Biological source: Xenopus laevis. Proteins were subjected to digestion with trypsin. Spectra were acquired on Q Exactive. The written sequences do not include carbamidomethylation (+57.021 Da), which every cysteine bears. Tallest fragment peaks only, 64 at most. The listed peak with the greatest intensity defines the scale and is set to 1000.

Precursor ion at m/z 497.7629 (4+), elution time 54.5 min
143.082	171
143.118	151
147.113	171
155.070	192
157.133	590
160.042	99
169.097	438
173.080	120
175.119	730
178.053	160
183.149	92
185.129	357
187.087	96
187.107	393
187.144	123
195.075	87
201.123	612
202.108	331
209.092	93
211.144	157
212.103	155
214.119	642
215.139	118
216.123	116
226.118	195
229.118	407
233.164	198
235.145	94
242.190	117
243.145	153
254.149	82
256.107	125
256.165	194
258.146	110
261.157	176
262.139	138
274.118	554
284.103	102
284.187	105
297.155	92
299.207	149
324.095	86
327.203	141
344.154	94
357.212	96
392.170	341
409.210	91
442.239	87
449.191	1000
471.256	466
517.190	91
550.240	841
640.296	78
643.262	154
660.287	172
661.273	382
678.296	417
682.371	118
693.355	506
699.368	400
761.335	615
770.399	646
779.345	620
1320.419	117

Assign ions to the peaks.
449.191  y4
550.240  y5
175.119  y1
770.399  b7
214.119  internal AAA
779.345  y7
761.335  y7-H2O
201.123  internal EV-CO
157.133  internal AL-CO
471.256  b4
678.296  y6
229.118  internal EV
699.368  b6
661.273  y6-NH3
185.129  internal AL
392.170  y3
226.118  b2-NH3
256.165  internal ALA
660.287  y6-H2O
143.082  internal AA
243.145  b2
327.203  internal ALAA
187.144  internal IT-CO
215.139  internal IT
258.146  internal KE
357.212  internal KEV
344.154  internal QTGG

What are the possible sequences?
NKEVIDALAAAITQTGGCR, 99%

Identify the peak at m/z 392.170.
m/z: 392.170 | Ion: y3 | Description: the last 3 residues (GCR), charge 1+